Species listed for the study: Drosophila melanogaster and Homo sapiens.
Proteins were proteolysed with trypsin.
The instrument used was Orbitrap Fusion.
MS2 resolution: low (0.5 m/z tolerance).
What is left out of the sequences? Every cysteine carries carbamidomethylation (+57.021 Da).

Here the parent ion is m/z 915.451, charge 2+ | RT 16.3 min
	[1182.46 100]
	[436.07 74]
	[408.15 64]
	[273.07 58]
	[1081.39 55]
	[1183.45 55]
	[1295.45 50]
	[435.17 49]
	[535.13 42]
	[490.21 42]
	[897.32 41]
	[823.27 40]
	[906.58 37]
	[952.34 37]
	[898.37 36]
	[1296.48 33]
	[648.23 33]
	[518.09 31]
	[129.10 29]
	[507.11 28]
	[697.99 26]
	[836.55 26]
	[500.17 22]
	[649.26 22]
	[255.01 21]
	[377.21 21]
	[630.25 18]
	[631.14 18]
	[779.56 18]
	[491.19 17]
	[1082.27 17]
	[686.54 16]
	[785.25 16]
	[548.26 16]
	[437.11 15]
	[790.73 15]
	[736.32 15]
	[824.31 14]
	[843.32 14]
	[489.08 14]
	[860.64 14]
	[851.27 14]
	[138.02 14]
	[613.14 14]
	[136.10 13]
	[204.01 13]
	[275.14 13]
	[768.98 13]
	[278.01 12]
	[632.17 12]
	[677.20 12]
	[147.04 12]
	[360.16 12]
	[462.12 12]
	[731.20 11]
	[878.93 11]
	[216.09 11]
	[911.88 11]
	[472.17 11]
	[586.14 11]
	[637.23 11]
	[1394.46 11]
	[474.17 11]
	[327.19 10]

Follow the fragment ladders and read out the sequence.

The neutral mass calculated from the precursor m/z 915.451 and charge 2+ is 1828.887 Da.

y series read C-terminus first; origin at water plus a proton (19.018):
y1 147.04: +128.02 = K/Q
y2 275.14: +128.10 = K/Q
y3 435.17: +160.03 = C(+57.02)
y4 548.26: +113.09 = L/I
y5 649.26: +101.00 = T
y6 736.32: +87.06 = S
y7 823.27: +86.95 = S
y8 952.34: +129.07 = E
y9 1081.39: +129.05 = E
y10 1182.46: +101.07 = T
y11 1295.45: +112.99 = L/I
From the last y ion to the intact peptide (MH+): 534.44 = a stretch that the mass alone does not identify

The b-ion series, read from the N-terminus, with a start of 1.007 (one proton):
b? 273.07: +272.06 = a stretch that the mass alone does not identify
b? 436.07: +163.00 = Y
b? 535.13: +99.06 = V
b? 648.23: +113.10 = L/I

That gives <gap 272.06>YVLTEESSTLC(K/Q)(K/Q); these steps do not settle the rest. I and L are not distinguished.

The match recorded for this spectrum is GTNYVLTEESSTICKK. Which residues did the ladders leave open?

272.06 Da is GTN, whose residues add up to 272.112.
Calculated mass 1828.888 Da; observed 1828.887 Da.

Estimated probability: 99%
Fragment assignments: Y immonium 136.10, y1 147.04, b3-18 255.01, b3 273.07, y2 275.14, y3 435.17, b4 436.07, b4 isotope 437.11, a5 507.11, b5-17 518.09, b5 535.13, y4 548.26, b6-18 630.25, b6 648.23, y5 649.26, y12^2+ 697.99, b7-18 731.20, y6 736.32, y13^2+ 779.56, y7 823.27, y7 isotope 824.31, y14^2+ 836.55, parent-18^2+ 906.58, y8 952.34, y9 1081.39, y9 isotope 1082.27, y10 1182.46, y10 isotope 1183.45, y11 1295.45, y11 isotope 1296.48